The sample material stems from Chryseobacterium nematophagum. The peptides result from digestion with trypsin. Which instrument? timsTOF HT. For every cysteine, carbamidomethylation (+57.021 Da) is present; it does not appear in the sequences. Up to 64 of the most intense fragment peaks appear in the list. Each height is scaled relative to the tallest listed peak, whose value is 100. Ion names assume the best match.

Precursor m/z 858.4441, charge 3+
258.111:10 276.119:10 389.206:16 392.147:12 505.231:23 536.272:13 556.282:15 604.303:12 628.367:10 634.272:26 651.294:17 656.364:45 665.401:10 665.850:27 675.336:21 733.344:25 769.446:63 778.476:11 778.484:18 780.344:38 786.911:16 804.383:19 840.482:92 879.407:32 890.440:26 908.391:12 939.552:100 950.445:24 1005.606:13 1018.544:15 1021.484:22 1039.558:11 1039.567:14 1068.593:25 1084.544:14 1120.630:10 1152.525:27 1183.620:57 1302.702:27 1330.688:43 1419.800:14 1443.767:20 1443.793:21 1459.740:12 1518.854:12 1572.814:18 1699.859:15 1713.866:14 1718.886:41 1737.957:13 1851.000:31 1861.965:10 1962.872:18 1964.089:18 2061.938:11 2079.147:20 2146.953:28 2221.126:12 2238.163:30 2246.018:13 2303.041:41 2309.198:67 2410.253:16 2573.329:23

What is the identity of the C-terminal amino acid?
Lysine, K.

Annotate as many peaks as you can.
mz,ion
665.401,y5
778.484,y6 +I
1005.606,y8 +QV
1120.630,y9 +D
1419.800,y12 +LDA
1518.854,y13 +V
1851.000,y16 +NAF
1964.089,y17 +I
1039.567,y18++ +N
2238.163,y19 +C
2309.198,y20 +A
2410.253,y21 +T
908.391,b8
2221.126,y19-NH3

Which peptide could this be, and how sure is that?
YTACNINAFVLDADQVINIYKK
Assignment confidence: confident